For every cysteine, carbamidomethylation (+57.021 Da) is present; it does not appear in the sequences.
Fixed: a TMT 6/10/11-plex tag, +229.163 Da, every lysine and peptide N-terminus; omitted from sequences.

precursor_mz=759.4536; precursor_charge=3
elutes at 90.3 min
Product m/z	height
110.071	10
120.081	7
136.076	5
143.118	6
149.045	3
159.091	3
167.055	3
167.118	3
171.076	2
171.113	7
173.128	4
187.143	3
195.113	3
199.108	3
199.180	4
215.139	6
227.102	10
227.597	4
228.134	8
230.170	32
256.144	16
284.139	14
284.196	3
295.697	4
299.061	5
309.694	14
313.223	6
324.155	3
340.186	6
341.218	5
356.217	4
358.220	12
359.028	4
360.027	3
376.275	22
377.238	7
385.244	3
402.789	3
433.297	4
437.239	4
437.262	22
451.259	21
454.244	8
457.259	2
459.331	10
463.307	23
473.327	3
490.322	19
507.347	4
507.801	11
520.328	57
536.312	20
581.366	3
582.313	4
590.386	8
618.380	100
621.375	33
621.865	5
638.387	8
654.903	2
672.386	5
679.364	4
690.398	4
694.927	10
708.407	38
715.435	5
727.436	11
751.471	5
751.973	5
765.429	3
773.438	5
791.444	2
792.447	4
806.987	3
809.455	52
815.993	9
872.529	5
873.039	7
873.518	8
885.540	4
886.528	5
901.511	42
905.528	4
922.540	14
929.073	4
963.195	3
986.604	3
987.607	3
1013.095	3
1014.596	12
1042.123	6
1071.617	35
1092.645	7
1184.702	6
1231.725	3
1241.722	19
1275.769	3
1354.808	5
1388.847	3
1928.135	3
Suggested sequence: FLQPWLGLGLLTSTGSK 0.99
Formula: C102[13C]8H176N22[15N]2O27
Explained intensity: 65%
Bond coverage: 16 of 16
Fragment assignments: 120.081 (F immonium) | 143.118 (internal-LG-CO) | 159.091 (W immonium) | 171.113 (internal-LG) | 187.143 (internal-LT-CO) | 215.139 (internal-LT) | 228.134 (internal-GLG) | 230.170 (tag ion) | 256.144 (internal-PW-CO) | 284.139 (internal-PW) | 284.196 (internal-LGL) | 341.218 (internal-LGLG) | 376.275 (y1) | 377.238 (b1) | 385.244 (internal-GLLT) | 454.244 (internal-PWLG) | 463.307 (y2) | 490.322 (b2) | 520.328 (y3) | 590.386 (a3) | 618.380 (b3) | 621.375 (y4) | 690.398 (y5-H2O) | 708.407 (y5) | 715.435 (b4) | 791.444 (y6-H2O) | 809.455 (y6) | 873.518 (a5) | 901.511 (b5) | 922.540 (y7) | 986.604 (a6) | 987.607 (a6 isotope) | 1014.596 (b6) | 1071.617 (b7) | 1092.645 (y9) | 1184.702 (b8) | 1241.722 (b9) | 1354.808 (b10)

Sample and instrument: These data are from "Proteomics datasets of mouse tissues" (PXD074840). Taxon: Mus musculus. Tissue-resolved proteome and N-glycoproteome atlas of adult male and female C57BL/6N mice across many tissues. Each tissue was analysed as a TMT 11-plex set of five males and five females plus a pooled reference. Proteolysis: trypsin. Mass spectrometer Orbitrap Exploris 240, fragmentation HCD.